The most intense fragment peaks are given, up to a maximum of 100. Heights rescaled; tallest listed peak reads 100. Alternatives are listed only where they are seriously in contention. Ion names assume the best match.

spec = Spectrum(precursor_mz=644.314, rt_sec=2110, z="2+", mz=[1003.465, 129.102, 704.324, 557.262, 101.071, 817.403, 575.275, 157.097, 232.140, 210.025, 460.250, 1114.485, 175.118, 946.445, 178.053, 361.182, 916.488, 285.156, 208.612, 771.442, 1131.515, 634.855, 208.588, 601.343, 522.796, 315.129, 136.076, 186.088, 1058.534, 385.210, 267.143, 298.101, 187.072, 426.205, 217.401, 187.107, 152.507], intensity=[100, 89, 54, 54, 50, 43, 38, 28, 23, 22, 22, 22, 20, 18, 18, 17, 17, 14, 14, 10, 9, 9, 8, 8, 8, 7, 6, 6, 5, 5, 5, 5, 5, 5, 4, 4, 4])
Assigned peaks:
imm. Q	101.07
a2	129.10
b2	157.10
y1	175.12
int(QG)	186.09
int(GE)	187.07
y2	232.14
b3-H2O	267.14
b3	285.16
int(QGE)	315.13
y3	361.18
y4	460.25
y5-H2O	557.26
y5	575.28
y6	704.32
y7	817.40
y8	946.45
y9	1003.47
y10	1131.52
Interpretation: GVQGEIEDVEGR
Confidence: 0.99
Modifications: none; Elemental formula: C52H86N16O22; Bond coverage: 10 of 11; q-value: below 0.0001; Source protein: ABC transport system ATP-binding protein (RAM_42340, A0A9R0UDJ1); Order taken from the database: G1-V2

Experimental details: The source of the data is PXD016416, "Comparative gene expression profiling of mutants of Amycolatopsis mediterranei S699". Species of origin: Amycolatopsis mediterranei S699. Sample conditions: material: cells. The sample was digested using trypsin. The instrument used was Q Exactive.